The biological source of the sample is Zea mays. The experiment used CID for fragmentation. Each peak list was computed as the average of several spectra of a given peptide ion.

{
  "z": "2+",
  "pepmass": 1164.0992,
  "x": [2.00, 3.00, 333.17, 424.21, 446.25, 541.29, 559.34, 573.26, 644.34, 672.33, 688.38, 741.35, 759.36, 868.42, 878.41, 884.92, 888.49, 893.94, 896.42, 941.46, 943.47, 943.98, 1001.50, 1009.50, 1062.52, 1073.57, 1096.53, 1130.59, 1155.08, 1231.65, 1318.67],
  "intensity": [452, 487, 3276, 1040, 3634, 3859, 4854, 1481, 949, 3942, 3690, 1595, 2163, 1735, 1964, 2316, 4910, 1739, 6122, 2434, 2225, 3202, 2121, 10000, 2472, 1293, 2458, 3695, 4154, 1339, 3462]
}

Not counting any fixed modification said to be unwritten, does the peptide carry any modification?
The answer is no.

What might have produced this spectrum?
{"VGVADVMSHISTGGGASLELLEGK": "almost certain"}

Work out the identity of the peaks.
333.17,y3
424.21,b5-H2O
446.25,y4
541.29,b6
559.34,y5
644.34,a7
672.33,b7
688.38,y6
741.35,b8-H2O
759.36,b8
868.42,a9
878.41,b9-H2O
884.92,b19++
888.49,y8
893.94,y18++
896.42,b9
941.46,b20++
943.47,y19++
943.98,y19++ isotope
1009.50,b10
1062.52,b22++
1073.57,y11
1096.53,b11
1130.59,y12
1155.08,precursor-H2O++
1231.65,y13
1318.67,y14